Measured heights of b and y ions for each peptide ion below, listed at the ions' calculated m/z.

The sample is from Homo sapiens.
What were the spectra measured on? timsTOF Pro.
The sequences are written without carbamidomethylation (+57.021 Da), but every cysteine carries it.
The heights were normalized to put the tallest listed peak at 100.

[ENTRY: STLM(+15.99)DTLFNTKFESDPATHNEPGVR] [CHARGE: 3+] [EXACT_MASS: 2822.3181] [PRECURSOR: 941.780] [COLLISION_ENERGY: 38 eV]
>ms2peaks
Masse 302.17 Int. 25.61 [b3+]
Masse 404.71 Int. 58.69 [y7++]
Masse 428.26 Int. 40.50 [y4+]
Masse 539.28 Int. 100.00 [y10++]
Masse 557.30 Int. 19.01 [y5+]
Masse 564.23 Int. 48.75 [b5+]
Masse 596.79 Int. 37.18 [y11++]
Masse 665.28 Int. 20.67 [b6+]
Masse 671.35 Int. 23.96 [y6+]
Masse 704.83 Int. 35.55 [y13++]
Masse 778.36 Int. 32.23 [y14++]
Masse 778.37 Int. 9.09 [b7+]
Masse 873.90 Int. 18.18 [b15++]
Masse 909.45 Int. 9.09 [y8+]
Masse 925.43 Int. 34.72 [b8+]
Masse 980.49 Int. 33.06 [y9+]
Masse 1023.49 Int. 56.20 [y18++]
Masse 1134.02 Int. 54.54 [b20++]
Masse 1140.52 Int. 36.35 [b10+]
Masse 1188.07 Int. 22.31 [y21++]
Masse 1198.54 Int. 34.72 [b21++]
Masse 1261.58 Int. 29.76 [y22++]
Masse 1415.69 Int. 19.01 [b12+]
$$$$

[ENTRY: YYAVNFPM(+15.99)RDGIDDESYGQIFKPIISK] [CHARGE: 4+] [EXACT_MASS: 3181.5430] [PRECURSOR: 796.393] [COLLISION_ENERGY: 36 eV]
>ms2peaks
Masse 234.14 Int. 33.86 [y2+]
Masse 327.13 Int. 100.00 [b2+]
Masse 347.23 Int. 78.32 [y3+]
Masse 398.17 Int. 65.09 [b3+]
Masse 460.31 Int. 42.85 [y4+]
Masse 473.31 Int. 28.05 [y8++]
Masse 497.24 Int. 34.40 [b4+]
Masse 537.34 Int. 28.05 [y9++]
Masse 557.37 Int. 84.13 [y5+]
Masse 565.85 Int. 48.68 [y10++]
Masse 611.28 Int. 22.75 [b5+]
Masse 647.38 Int. 34.40 [y11++]
Masse 685.46 Int. 86.77 [y6+]
Masse 690.90 Int. 67.72 [y12++]
Masse 755.42 Int. 22.22 [y13++]
Masse 758.35 Int. 56.59 [b6+]
Masse 812.93 Int. 33.33 [y14++]
Masse 832.53 Int. 38.62 [y7+]
Masse 870.45 Int. 13.76 [y15++]
Masse 926.99 Int. 26.46 [y16++]
Masse 945.61 Int. 30.69 [y8+]
Masse 1073.67 Int. 13.76 [y9+]
Masse 1119.48 Int. 36.50 [b19++]
Masse 1130.69 Int. 11.64 [y10+]
Masse 1213.11 Int. 24.34 [y21++]
Masse 1286.64 Int. 11.11 [y22++]
Masse 1293.76 Int. 31.23 [y11+]
Masse 1313.60 Int. 11.64 [b22++]
Masse 1343.66 Int. 10.58 [y23++]
$$$$

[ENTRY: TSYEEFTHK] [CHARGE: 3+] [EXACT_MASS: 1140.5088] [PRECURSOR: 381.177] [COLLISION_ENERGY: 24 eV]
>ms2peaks
Masse 284.17 Int. 71.19 [y2+]
Masse 385.22 Int. 42.33 [y3+]
Masse 477.22 Int. 79.30 [y7++]
Masse 481.19 Int. 44.14 [b4+]
Masse 498.21 Int. 33.33 [b8++]
Masse 532.29 Int. 62.16 [y4+]
Masse 661.33 Int. 100.00 [y5+]
Masse 790.37 Int. 96.39 [y6+]
Masse 953.44 Int. 45.95 [y7+]
$$$$

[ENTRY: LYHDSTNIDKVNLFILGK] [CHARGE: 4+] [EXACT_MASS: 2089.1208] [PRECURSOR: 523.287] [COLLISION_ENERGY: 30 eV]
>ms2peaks
Masse 317.22 Int. 54.30 [y3+]
Masse 414.21 Int. 50.00 [b3+]
Masse 430.30 Int. 62.06 [y4+]
Masse 516.33 Int. 39.65 [y9++]
Masse 529.24 Int. 75.88 [b4+]
Masse 530.24 Int. 100.00 [b9++]
Masse 573.85 Int. 54.30 [y10++]
Masse 577.37 Int. 65.53 [y5+]
Masse 630.39 Int. 25.00 [y11++]
Masse 690.45 Int. 34.47 [y6+]
Masse 700.84 Int. 75.88 [b12++]
Masse 717.32 Int. 37.94 [b6+]
Masse 804.50 Int. 40.53 [y7+]
Masse 831.36 Int. 37.94 [b7+]
Masse 887.46 Int. 25.85 [b15++]
Masse 903.57 Int. 45.68 [y8+]
Masse 944.45 Int. 43.12 [b8+]
Masse 1031.66 Int. 8.62 [y9+]
Masse 1059.47 Int. 47.41 [b9+]
$$$$

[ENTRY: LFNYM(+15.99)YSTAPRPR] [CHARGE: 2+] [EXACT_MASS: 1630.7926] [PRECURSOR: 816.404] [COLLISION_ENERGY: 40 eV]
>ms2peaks
Masse 261.16 Int. 60.55 [b2+]
Masse 272.17 Int. 84.23 [y2+]
Masse 375.20 Int. 76.32 [b3+]
Masse 525.33 Int. 78.96 [y4+]
Masse 538.27 Int. 13.16 [b4+]
Masse 596.36 Int. 71.04 [y5+]
Masse 685.30 Int. 48.68 [b5+]
Masse 697.41 Int. 50.00 [y6+]
Masse 784.44 Int. 13.16 [y7+]
Masse 947.51 Int. 100.00 [y8+]
$$$$

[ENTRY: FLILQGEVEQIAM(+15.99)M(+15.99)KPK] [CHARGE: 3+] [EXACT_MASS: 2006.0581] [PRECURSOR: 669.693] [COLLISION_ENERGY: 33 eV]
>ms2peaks
Masse 244.17 Int. 74.56 [y2+]
Masse 261.16 Int. 72.85 [b2+]
Masse 369.19 Int. 34.69 [y6++]
Masse 372.26 Int. 23.69 [y3+]
Masse 374.24 Int. 58.94 [b3+]
Masse 425.73 Int. 35.25 [y7++]
Masse 487.33 Int. 35.84 [b4+]
Masse 489.76 Int. 49.71 [y8++]
Masse 519.30 Int. 31.79 [y4+]
Masse 554.28 Int. 25.44 [y9++]
Masse 603.81 Int. 63.57 [y10++]
Masse 615.39 Int. 30.64 [b5+]
Masse 666.33 Int. 30.64 [y5+]
Masse 668.34 Int. 67.04 [y11++]
Masse 696.85 Int. 45.65 [y12++]
Masse 737.37 Int. 64.16 [y6+]
Masse 760.88 Int. 100.00 [y13++]
Masse 801.45 Int. 6.36 [b7+]
Masse 817.42 Int. 76.32 [y14++]
Masse 850.45 Int. 32.96 [y7+]
Masse 873.96 Int. 31.79 [y15++]
Masse 882.46 Int. 13.87 [b15++]
Masse 900.52 Int. 23.69 [b8+]
Masse 930.50 Int. 41.04 [y16++]
Masse 930.98 Int. 30.64 [b16++]
Masse 978.51 Int. 30.64 [y8+]
Masse 1029.56 Int. 11.56 [b9+]
Masse 1107.55 Int. 22.55 [y9+]
Masse 1206.62 Int. 35.25 [y10+]
$$$$

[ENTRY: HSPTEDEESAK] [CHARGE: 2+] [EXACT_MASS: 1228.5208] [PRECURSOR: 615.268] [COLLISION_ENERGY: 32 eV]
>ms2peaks
Masse 218.15 Int. 86.62 [y2+]
Masse 225.10 Int. 41.87 [b2+]
Masse 305.18 Int. 47.68 [y3+]
Masse 434.22 Int. 25.00 [y4+]
Masse 552.24 Int. 51.17 [b5+]
Masse 563.27 Int. 19.76 [y5+]
Masse 667.27 Int. 54.64 [b6+]
Masse 678.29 Int. 16.86 [y6+]
Masse 908.38 Int. 27.32 [y8+]
Masse 925.35 Int. 28.49 [b8+]
Masse 1005.44 Int. 100.00 [y9+]
Masse 1083.42 Int. 8.14 [b10+]
Masse 1092.47 Int. 31.40 [y10+]
$$$$